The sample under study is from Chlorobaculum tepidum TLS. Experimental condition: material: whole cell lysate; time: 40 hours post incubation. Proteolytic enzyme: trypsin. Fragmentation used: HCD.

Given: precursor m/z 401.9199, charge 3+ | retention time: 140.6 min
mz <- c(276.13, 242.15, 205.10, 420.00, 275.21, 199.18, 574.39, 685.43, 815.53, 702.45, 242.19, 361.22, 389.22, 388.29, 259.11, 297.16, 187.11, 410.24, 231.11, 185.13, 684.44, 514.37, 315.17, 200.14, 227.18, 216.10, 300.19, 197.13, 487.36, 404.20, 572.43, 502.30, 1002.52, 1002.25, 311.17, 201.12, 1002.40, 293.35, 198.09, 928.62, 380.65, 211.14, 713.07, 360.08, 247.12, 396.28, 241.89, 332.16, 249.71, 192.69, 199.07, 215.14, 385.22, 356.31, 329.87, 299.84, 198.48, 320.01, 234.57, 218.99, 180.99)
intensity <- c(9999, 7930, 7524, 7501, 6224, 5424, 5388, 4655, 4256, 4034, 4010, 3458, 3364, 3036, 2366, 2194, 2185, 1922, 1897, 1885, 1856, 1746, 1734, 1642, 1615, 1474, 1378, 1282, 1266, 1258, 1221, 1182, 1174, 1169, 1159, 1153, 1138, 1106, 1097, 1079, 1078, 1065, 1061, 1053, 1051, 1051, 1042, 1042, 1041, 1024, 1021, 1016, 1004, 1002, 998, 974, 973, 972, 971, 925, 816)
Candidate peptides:
  FGALIQSVLKK | almost certain, 99%
Mods: none
Theoretical neutral mass: 1202.7387 Da
Precursor error: -0.7 ppm
Share of listed intensity explained: 51%
Protein match: DsrH protein (dsrH, Q8KE35)
Protein positions: 44-54
Observed mass: 1202.738 Da
Fragment annotation: y2 275.21, y3 388.29, y4 487.36, y5 574.39, y6 702.45, y7 815.53, y8 928.62, b2 205.10, b3 276.13, b4 389.22, b5 502.30, y6-H2O 684.44, y6-NH3 685.43, a4 361.22, GAL internal 242.15, QSV-H2O internal 297.16, SVL internal 300.19, QSV internal 315.17